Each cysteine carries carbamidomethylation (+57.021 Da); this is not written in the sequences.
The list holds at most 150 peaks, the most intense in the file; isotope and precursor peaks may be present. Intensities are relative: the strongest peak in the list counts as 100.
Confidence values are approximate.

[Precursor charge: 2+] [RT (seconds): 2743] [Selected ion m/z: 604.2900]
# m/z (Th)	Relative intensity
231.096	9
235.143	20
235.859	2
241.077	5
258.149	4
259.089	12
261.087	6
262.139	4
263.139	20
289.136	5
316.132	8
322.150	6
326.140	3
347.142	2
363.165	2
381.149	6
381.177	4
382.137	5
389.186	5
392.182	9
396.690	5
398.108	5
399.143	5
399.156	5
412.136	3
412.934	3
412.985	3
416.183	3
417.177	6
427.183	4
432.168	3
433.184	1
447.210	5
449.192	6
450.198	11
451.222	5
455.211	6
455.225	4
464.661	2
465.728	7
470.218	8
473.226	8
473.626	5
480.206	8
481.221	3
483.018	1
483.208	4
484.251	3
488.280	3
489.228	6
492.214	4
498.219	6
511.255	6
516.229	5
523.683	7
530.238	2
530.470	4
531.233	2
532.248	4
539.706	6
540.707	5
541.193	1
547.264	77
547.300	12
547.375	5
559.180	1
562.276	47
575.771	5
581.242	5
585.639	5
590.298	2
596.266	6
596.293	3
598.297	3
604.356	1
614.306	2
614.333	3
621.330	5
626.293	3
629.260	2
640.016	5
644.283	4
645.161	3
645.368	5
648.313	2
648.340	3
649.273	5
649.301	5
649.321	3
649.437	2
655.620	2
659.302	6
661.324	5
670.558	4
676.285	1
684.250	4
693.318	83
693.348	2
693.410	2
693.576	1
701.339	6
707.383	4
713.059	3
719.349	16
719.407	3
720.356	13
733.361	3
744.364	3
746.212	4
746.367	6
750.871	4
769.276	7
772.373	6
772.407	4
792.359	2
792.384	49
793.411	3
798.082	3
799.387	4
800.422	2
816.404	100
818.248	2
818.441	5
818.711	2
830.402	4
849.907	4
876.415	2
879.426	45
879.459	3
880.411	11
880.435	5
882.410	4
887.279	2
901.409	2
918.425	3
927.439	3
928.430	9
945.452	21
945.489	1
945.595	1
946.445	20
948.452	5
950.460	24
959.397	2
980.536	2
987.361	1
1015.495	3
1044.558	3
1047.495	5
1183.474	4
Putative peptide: YVEPATPMSGR 0.90
Molecular formula: C52H82N14O17S | Precursor mass error: -4.0 ppm | Cleavages seen: 5 of 10 | From protein: SRP-independent targeting protein 3 homolog (pho88, O42940) | Position in protein: 74-84 | Species: Schizosaccharomyces pombe
Matched peaks: 235.143 a2, 263.139 b2, 316.132 int PMS, 392.182 b3, 417.177 int TPMS, 433.184 y4-NH3, 473.226 y9 2+, 489.228 b4, 530.238 y5-NH3, 547.264 y5, 648.313 y6, 661.324 b6, 701.339 y7-H2O, 719.349 y7, 720.356 y7 isotope, 799.387 y8-NH3, 816.404 y8, 927.439 y9-H2O, 928.430 y9-NH3, 945.452 y9

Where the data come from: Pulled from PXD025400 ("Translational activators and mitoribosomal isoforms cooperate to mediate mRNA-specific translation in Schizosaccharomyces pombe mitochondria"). The sample derives from Schizosaccharomyces pombe 927. Digestion protease: trypsin. The spectra were recorded on timsTOF Pro.